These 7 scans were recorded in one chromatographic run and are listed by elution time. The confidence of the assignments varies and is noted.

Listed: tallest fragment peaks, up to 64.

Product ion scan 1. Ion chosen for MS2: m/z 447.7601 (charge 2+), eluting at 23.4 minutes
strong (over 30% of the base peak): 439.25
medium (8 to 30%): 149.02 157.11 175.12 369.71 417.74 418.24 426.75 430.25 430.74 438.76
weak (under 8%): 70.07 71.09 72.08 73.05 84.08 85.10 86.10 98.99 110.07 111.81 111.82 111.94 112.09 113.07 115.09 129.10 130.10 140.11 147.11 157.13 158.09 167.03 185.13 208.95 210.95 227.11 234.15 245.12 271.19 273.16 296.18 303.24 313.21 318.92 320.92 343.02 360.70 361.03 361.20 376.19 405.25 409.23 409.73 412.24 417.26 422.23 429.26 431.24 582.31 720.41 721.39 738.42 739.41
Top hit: RRHVGNR
Confidence: low
Other contenders: n/a
Precursor neutral mass: 893.506 Da
Explained peaks: 439.25 parent-17(2+), 175.12 y1, 369.71 y6(2+), 438.76 parent-18(2+), 157.11 y1-18, 112.09 imm R-17, 582.31 y5, 361.20 y6-17(2+), 738.42 y6, 158.09 y1-17, 720.41 b6, 721.39 y6-17, 296.18 b2-17, 313.21 b2, 110.07 imm H, 360.70 b6(2+), 72.08 imm V

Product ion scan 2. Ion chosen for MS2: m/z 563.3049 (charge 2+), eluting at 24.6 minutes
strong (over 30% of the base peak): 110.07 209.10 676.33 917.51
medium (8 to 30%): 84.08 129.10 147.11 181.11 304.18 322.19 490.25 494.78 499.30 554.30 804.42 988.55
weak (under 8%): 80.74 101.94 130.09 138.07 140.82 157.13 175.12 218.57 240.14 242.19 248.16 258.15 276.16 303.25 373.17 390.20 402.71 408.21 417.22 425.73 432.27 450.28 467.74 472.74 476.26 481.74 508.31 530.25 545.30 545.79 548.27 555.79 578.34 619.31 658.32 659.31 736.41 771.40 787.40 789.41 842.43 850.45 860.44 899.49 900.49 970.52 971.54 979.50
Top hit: HALKGAGTNEK
Confidence: very high
Other contenders: n/a
Calculated monoisotopic mass: 1124.5938 Da; Taxon: Homo sapiens; Precursor neutral mass: 1124.595 Da
Explained peaks: 209.10 b2, 110.07 imm H, 917.51 y9, 676.33 y7, 804.42 y8, 181.11 a2, 304.18 b3-18, 988.55 y10, 554.30 parent-18(2+), 129.10 y1-18, 322.19 b3, 147.11 y1, 84.08 imm K-17, 494.78 y10(2+), 490.25 b10(2+), 276.16 y2, 130.09 y1-17, 548.27 y5, 658.32 y7-18, 258.15 y2-18, 402.71 y8(2+), 900.49 y9-17, 417.22 b9-17(2+), 390.20 y3, 979.50 b10, 850.45 b9, 450.28 b4, 787.40 y8-17, 619.31 y6, 425.73 b9(2+), 899.49 y9-18, 659.31 y7-17, 736.41 b8, 242.19 int(LK), 578.34 b6, 432.27 b4-18, 373.17 y3-17

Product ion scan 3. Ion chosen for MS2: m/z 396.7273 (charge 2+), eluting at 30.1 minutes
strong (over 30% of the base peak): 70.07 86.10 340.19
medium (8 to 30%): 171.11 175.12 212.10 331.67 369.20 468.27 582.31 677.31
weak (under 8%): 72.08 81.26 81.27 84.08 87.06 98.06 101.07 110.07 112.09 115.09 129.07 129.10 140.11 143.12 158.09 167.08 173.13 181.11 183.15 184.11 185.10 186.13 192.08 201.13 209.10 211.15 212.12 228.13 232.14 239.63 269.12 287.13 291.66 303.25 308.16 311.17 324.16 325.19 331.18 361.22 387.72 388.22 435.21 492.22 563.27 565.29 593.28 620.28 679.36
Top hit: LPNVHGR
Confidence: very high
Other contenders: n/a
Calculated monoisotopic mass: 791.4402 Da; Taxon: Homo sapiens; Precursor neutral mass: 791.440 Da
Explained peaks: 86.10 imm L/I, 340.19 y6(2+), 70.07 imm P, 582.31 y5, 369.20 y3, 212.10 int(PN), 468.27 y4, 175.12 y1, 331.67 y6-17(2+), 183.15 a2, 679.36 y6, 232.14 y2, 291.66 y5(2+), 311.17 int(PNV), 211.15 b2, 388.22 parent-17(2+), 87.06 imm N, 565.29 y5-17, 325.19 b3, 110.07 imm H, 184.11 int(PN-28), 308.16 b3-17, 112.09 imm R-17, 158.09 y1-17, 72.08 imm V, 387.72 parent-18(2+)
Likely interfering peptide: LGGAGMER/2 at m/z 395.70, with 171.11 b2, 228.13 b3, 492.22 y4, 563.27 y5, 620.28 y6, 677.31 y7

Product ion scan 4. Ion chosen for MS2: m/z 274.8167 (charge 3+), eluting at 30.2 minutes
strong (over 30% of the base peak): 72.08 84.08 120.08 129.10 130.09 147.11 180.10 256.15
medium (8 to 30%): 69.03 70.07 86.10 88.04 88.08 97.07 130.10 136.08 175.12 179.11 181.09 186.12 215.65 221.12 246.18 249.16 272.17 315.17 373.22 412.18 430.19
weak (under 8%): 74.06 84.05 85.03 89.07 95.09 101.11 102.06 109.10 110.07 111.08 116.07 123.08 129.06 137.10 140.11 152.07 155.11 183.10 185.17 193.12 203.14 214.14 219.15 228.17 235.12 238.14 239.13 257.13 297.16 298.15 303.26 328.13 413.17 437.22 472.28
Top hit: KGEDFVK
Confidence: high
Other contenders: n/a
Calculated monoisotopic mass: 821.4283 Da; Taxon: Homo sapiens; Precursor neutral mass: 821.428 Da
Explained peaks: 120.08 imm F, 84.08 imm K-17, 147.11 y1, 129.10 y1-18, 72.08 imm V, 130.09 y1-17, 246.18 y2, 430.19 b4, 88.04 imm D, 186.12 b2, 315.17 b3, 412.18 b4-18, 84.05 imm E-18, 102.06 imm E, 101.11 a1, 297.16 b3-18, 413.17 b4-17, 228.17 y2-18, 74.06 y1(2+)

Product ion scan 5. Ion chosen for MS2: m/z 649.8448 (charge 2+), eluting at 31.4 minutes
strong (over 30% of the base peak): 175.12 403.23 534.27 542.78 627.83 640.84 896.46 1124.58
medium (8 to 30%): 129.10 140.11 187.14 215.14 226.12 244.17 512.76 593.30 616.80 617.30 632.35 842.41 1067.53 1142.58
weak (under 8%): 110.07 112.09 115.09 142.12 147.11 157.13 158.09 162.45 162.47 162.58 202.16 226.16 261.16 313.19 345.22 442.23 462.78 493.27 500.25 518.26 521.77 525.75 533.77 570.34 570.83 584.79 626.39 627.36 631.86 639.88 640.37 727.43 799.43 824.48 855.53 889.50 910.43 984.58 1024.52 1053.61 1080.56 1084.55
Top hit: LTPQGQRDLDR
Confidence: high
Other contenders: n/a
Calculated monoisotopic mass: 1297.6739 Da; Taxon: Homo sapiens; Precursor neutral mass: 1297.675 Da
Explained peaks: 175.12 y1, 542.78 y9(2+), 534.27 y9-17(2+), 640.84 parent-18(2+), 1124.58 b10, 403.23 y3, 896.46 b8, 187.14 a2, 1067.53 y9-17, 215.14 b2, 593.30 y10(2+), 842.41 y7-17, 226.12 int(PQ), 112.09 imm R-17, 584.79 y10-17(2+), 1084.55 y9, 158.09 y1-17, 533.77 y9-18(2+), 518.26 y4, 500.25 y4-18

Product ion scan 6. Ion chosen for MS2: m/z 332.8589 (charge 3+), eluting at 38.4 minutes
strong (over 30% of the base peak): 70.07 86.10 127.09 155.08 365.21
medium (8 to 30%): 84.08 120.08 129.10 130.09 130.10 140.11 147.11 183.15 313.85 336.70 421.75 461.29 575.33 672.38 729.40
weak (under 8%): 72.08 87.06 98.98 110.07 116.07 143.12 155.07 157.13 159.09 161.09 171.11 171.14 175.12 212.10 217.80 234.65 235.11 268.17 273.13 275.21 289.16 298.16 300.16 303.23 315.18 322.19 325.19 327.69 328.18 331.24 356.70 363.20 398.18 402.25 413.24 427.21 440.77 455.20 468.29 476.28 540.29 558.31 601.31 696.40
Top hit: GPLGPNWKK
Confidence: very high
Other contenders: n/a
Calculated monoisotopic mass: 995.5553 Da; Taxon: Homo sapiens; Precursor neutral mass: 995.555 Da
Explained peaks: 70.07 imm P, 86.10 imm L/I, 127.09 a2, 365.21 y6(2+), 155.08 b2, 84.08 imm K-17, 336.70 y5(2+), 729.40 y6, 129.10 y1-18, 313.85 y8(3+), 147.11 y1, 421.75 y7(2+), 575.33 y4, 672.38 y5, 130.09 y1-17, 461.29 y3, 171.11 int(LG), 87.06 imm N, 268.17 b3, 212.10 int(PN), 328.18 y5-17(2+), 159.09 imm W, 275.21 y2, 143.12 int(LG-28), 315.18 int(WK), 455.20 int(GPNW), 325.19 b4, 558.31 y4-17, 356.70 y6-17(2+), 398.18 int(PNW)

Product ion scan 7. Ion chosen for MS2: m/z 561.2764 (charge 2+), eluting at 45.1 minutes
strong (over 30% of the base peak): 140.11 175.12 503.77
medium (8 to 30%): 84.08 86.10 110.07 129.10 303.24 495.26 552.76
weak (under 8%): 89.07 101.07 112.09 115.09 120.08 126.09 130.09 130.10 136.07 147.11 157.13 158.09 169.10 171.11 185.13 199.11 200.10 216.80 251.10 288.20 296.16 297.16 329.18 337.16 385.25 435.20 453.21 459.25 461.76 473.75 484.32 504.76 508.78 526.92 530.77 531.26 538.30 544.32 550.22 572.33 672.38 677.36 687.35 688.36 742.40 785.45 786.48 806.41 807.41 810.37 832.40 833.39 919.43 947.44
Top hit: DYRDLFHR
Confidence: very high
Other contenders: n/a
Calculated monoisotopic mass: 1120.5414 Da; Taxon: Homo sapiens; Precursor neutral mass: 1120.538 Da
Explained peaks: 503.77 y7(2+), 175.12 y1, 552.76 parent-17(2+), 86.10 imm L/I, 110.07 imm H, 495.26 y7-17(2+), 572.33 y4, 120.08 imm F, 947.44 b7, 687.35 y5, 136.07 imm Y, 251.10 a2, 810.37 b6, 112.09 imm R-17, 550.22 b4, 158.09 y1-17, 435.20 b3, 459.25 y3

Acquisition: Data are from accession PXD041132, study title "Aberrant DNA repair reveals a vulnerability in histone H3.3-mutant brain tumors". The sample was obtained from Homo sapiens. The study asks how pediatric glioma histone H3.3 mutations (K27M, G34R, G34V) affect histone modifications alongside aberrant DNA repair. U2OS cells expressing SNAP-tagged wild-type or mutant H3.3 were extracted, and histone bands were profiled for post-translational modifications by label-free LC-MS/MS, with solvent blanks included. Experimental condition: strain: U2OS; material: cells (histone gel bands from total extract). The protease used was trypsin. Fragmentation by HCD; spectra measured on Q Exactive HF.